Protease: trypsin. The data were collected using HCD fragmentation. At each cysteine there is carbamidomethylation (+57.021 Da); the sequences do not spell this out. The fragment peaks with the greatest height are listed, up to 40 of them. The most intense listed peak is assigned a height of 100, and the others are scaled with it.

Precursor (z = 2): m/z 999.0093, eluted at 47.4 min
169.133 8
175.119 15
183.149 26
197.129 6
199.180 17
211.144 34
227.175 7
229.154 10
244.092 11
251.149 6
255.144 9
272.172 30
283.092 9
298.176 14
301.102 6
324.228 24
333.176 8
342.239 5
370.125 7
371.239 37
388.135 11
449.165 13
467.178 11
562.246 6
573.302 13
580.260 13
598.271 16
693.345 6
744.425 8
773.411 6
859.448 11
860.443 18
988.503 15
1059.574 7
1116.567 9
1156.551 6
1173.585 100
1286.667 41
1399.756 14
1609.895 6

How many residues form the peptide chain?
A total of 18 residues.

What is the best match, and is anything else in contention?
1) [+42.0106]-EESPLLIGQQSTVSDVPR (99%)

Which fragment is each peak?
175.119: y1
272.172: y2
371.239: y3
573.302: y5
773.411: y7
860.443: y8
988.503: y9
1116.567: y10
1173.585: y11
1286.667: y12
1399.756: y13
1609.895: y15
301.102: b2
388.135: b3
598.271: b5
255.144: y2-NH3
1156.551: y11-NH3
283.092: b2-H2O
370.125: b3-H2O
467.178: b4-H2O
580.260: b5-H2O
693.345: b6-H2O
169.133: int(VP-CO)
183.149: int(PL-CO)
197.129: int(VP)
199.180: int(LL-CO)
211.144: int(PL)
227.175: int(LL)
298.176: int(SPL)
324.228: int(PLL)

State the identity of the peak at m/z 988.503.
For m/z 988.503, the assignment is y9: the last 9 residues (QSTVSDVPR), charge 1+.

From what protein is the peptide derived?
Fibronectin (FN1, P02751), residues 1526 to 1543.